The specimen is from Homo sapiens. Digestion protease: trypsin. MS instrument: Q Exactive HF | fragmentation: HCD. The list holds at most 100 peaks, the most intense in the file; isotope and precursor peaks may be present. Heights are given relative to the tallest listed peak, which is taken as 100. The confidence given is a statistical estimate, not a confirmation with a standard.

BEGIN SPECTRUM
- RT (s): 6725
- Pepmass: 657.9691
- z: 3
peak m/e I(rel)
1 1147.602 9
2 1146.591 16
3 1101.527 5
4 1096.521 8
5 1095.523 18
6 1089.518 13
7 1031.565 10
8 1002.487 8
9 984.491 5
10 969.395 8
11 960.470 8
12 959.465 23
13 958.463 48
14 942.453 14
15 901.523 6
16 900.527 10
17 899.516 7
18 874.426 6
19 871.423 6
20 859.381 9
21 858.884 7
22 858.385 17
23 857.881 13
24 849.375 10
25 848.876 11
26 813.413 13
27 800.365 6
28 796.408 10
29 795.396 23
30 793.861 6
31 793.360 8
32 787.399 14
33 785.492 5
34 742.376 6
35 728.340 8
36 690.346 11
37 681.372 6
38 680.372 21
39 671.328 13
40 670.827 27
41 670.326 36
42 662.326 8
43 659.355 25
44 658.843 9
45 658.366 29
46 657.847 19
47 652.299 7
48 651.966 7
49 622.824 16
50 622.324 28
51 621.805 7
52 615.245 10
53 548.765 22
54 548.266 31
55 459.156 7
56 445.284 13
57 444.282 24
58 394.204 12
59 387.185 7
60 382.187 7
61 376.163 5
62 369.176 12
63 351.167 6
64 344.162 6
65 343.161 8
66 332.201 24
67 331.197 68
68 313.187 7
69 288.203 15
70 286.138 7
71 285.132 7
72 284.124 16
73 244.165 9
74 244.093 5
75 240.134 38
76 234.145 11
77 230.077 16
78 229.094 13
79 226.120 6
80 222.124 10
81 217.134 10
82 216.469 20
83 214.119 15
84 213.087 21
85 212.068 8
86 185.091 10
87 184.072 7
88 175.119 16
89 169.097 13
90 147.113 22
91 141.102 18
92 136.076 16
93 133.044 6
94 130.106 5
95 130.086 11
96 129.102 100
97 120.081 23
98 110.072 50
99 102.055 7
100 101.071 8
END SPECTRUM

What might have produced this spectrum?
EKEMDPFHYDYQTLR - near certain

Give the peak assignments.
imm(Q) = 101.071, a1 = 102.055, imm(H) = 110.072, imm(F) = 120.081, imm(Y) = 136.076, y1 = 175.119, b3-18(2+) = 185.091, b2-18 = 240.134, y2 = 288.203, b3-18 = 369.176, internal PFH = 382.187, b3 = 387.185, y8(2+) = 548.266, y8(2+) 13C = 548.765, b5-18 = 615.245, y9(2+) = 621.805, p-18(3+) = 651.966, p-18(3+) 13C = 652.299, y10(2+) = 670.326, y10(2+) 13C = 670.827, y10(2+) 13C2 = 671.328, y5 = 680.372, y5 13C = 681.372, y12(2+) = 793.360, y12(2+) 13C = 793.861, y6 = 795.396, y13-18(2+) = 848.876, y13-18(2+) 13C = 849.375, y13(2+) = 857.881, y13(2+) 13C = 858.385, y13(2+) 13C2 = 858.884, y13(2+) 13C3 = 859.381, y7 = 958.463, y7 13C = 959.465, y7 13C2 = 960.470, y8 = 1095.523, y8 13C = 1096.521
Apparently also in the isolation window: APDMDQLVLPSK, charge 2, m/z 657.34; its peaks: y1 = 147.113, b2 = 169.097, y2 = 234.145, b3 = 284.124, y3 = 331.197, y4 = 444.282, y8 = 899.516